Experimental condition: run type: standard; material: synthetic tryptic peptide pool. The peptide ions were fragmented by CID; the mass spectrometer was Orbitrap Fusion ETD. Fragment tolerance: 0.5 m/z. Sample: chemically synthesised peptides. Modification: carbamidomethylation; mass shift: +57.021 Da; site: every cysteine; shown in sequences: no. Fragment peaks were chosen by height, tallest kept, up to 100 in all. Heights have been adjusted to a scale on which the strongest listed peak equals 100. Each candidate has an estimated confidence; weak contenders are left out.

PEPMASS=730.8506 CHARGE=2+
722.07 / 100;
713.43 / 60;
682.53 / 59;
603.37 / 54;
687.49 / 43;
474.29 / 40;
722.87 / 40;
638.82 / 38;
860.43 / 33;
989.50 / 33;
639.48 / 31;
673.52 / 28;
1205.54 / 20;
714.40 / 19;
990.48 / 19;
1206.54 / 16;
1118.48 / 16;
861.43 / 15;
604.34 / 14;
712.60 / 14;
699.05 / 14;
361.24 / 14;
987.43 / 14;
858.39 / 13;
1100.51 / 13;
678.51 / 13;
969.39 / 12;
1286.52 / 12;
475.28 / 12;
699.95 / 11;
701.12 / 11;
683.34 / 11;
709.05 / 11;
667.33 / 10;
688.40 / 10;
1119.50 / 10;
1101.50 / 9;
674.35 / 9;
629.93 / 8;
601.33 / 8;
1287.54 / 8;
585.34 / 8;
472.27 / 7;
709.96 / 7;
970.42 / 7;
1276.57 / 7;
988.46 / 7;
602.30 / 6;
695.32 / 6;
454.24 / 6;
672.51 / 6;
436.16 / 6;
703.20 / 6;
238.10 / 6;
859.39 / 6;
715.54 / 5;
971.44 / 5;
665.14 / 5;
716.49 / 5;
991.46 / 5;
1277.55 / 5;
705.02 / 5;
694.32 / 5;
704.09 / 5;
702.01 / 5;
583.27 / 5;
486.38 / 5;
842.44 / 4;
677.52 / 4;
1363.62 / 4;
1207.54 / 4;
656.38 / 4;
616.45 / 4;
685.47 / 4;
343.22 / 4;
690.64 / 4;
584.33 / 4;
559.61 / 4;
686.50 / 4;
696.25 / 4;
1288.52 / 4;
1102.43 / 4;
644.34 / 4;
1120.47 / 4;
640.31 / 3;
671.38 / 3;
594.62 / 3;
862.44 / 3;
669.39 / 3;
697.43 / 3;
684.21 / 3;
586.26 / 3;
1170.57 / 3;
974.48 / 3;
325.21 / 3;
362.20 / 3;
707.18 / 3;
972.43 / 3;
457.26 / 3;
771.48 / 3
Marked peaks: y3+ 361.24, y4+ 474.29, y5+ 603.37, y7+ 860.43, y8+ 989.50, y9+ 1118.48, y10+ 1205.54, y11+ 1276.57, y11++ 638.82, y12+ 1363.62, y12++ 682.53, b5+ 472.27, b6+ 601.33, b8+ 858.39, b9+ 987.43, b10+ 1100.51, b12+ 1286.52, y4-NH3+ 457.26, y5-H2O+ 585.34, y7-H2O+ 842.44, y11-H2O++ 629.93, y12-H2O++ 673.52, b3-H2O+ 238.10, b4-H2O+ 325.21, b5-H2O+ 454.24, b6-H2O+ 583.27, b9-H2O+ 969.39, prec-H2O++ 722.07, y3+ iso1 362.20, y4+ iso1 475.28, y5+ iso1 604.34, b8+ iso1 859.39, y7+ iso1 861.43, b9+ iso1 988.46, y8+ iso1 990.48, y9+ iso1 1119.50, y10+ iso1 1206.54, y11+ iso1 1277.55, b12+ iso1 1287.54
Matches: {"PSASEEEKELGER": 0.99}
Elemental formula: C59H97N17O26; Calculated monoisotopic mass: 1459.6791 Da; Error: +5.2 ppm; Share of listed intensity explained: 57%; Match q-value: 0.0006; Measured neutral mass: 1459.687 Da; Peptide ends: one end was not made by the enzyme; Order not shown by the fragments: E7-K8, G11-E12